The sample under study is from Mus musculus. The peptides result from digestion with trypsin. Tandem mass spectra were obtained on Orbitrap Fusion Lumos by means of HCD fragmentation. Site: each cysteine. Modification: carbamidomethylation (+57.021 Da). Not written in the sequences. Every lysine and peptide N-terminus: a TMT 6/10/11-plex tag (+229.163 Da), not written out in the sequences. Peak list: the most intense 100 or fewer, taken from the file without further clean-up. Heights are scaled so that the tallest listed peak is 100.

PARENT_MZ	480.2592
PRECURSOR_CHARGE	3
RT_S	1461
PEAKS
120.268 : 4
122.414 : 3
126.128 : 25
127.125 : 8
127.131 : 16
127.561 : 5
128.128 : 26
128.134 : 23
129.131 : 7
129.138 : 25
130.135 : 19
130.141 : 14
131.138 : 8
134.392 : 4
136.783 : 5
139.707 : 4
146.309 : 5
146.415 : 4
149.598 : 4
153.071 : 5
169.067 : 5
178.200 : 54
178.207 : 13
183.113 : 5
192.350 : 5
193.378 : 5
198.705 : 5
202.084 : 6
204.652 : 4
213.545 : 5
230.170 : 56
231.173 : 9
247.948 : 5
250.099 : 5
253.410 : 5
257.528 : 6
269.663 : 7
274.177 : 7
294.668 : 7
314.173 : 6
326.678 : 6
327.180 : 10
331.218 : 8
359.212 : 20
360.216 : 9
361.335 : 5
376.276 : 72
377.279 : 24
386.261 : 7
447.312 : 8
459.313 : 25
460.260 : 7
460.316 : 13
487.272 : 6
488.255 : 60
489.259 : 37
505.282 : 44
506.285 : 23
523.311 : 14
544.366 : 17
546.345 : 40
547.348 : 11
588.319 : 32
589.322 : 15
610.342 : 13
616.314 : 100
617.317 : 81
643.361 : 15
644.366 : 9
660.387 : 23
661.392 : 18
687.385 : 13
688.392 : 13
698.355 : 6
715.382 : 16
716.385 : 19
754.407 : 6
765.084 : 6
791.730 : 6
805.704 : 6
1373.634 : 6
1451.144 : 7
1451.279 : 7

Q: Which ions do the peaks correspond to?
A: 376.28 (y1+), 523.31 (y2+), 610.34 (y3+), 359.21 (b1+), 488.26 (b2+), 616.31 (b3+), 715.38 (b4+), 459.31 (y2-CH4SO+), 546.35 (y3-CH4SO+), 660.39 (y4-CH4SO+), 698.36 (b4-NH3+), 331.22 (a1+), 460.26 (a2+), 588.32 (a3+), 687.39 (a4+), 230.17 (tag ion), 126.13 (tag reporter), 127.13 (tag reporter), 127.13 (tag reporter), 128.13 (tag reporter), 128.13 (tag reporter), 129.13 (tag reporter), 129.14 (tag reporter), 130.14 (tag reporter), 130.14 (tag reporter), 131.14 (tag reporter), 231.17 (tag ion iso1), 360.22 (b1+ iso1), 377.28 (y1+ iso1), 460.32 (y2-CH4SO+ iso1), 489.26 (b2+ iso1), 547.35 (y3-CH4SO+ iso1), 589.32 (a3+ iso1), 617.32 (b3+ iso1), 661.39 (y4-CH4SO+ iso1)

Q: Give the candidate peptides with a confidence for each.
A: {"EEQVNSM(ox)K": "99%"}